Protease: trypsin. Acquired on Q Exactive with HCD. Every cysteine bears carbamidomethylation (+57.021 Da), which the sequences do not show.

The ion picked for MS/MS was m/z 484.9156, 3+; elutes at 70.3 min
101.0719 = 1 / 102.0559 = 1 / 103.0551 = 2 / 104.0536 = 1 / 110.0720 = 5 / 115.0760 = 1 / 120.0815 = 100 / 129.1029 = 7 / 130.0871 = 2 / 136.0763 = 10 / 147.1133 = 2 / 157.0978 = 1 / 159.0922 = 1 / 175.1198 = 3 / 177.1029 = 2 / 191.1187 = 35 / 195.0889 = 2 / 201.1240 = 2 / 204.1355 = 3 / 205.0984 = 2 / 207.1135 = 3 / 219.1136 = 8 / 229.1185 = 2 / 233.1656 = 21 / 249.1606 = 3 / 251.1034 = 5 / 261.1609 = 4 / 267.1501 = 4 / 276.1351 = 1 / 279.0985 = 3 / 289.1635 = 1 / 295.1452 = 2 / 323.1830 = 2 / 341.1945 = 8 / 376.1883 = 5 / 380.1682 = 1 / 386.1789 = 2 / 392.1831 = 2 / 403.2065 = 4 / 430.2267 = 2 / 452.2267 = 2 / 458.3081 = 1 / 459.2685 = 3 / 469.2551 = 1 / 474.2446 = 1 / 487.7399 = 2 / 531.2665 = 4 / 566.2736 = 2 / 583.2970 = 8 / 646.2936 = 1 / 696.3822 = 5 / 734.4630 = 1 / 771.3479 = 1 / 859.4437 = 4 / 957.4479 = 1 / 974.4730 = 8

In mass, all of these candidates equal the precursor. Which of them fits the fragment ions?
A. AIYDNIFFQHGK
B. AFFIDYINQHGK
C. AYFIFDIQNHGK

AFFIDYINQHGK (B).

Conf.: confident
Assignments: 120.0815 immonium F | 191.1187 a2 | 233.1656 internal-FI-CO | 136.0763 immonium Y | 219.1136 b2 | 341.1945 y3 | 583.2970 y5 | 974.4730 y8 | 129.1029 y1-H2O | 251.1034 internal-DY-CO | 110.0720 immonium H | 696.3822 y6 | 376.1883 internal-FID | 859.4437 y7 | 261.1609 internal-FI | 267.1501 internal-FF-CO | 204.1355 y2 | 279.0985 internal-DY | 229.1185 internal-ID | 392.1831 internal-IDY | 201.1240 internal-ID-CO | 566.2736 y5-NH3 | 452.2267 y4-NH3 | 147.1133 y1 | 195.0889 internal-HG | 295.1452 internal-FF | 430.2267 y7 2+ | 130.0871 y1-NH3 | 323.1830 y3-H2O | 487.7399 y8 2+ | 957.4479 y8-NH3 | 380.1682 internal-NQH | 101.0719 immonium Q | 469.2551 y4